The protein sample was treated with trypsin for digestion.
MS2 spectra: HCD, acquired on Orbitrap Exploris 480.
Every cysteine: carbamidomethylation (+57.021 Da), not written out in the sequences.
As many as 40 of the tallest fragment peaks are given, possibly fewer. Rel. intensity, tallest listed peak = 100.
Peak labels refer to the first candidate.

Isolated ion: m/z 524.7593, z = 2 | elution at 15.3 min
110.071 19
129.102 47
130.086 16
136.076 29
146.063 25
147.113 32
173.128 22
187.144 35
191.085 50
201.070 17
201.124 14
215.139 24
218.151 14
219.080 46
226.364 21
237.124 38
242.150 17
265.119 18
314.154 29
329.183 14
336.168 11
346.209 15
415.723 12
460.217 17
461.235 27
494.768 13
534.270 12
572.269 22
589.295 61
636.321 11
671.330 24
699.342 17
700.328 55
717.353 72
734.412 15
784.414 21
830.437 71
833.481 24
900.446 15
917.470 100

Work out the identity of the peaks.
147.113 (y1); 218.151 (y2); 346.209 (y3); 461.235 (y4); 589.295 (y5); 717.353 (y6); 830.437 (y7); 415.723 (y7^2); 917.470 (y8); 219.080 (b2); 129.102 (y1-H2O); 130.086 (y1-NH3); 201.124 (y2-NH3); 329.183 (y3-NH3); 572.269 (y5-NH3); 699.342 (y6-H2O); 700.328 (y6-NH3); 900.446 (y8-NH3); 201.070 (b2-H2O); 314.154 (b3-H2O); 191.085 (a2); 242.150 (internal LQ)

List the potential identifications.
{"MSLQQDQAK": 0.99}

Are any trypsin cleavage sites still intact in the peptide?
No missed cleavages.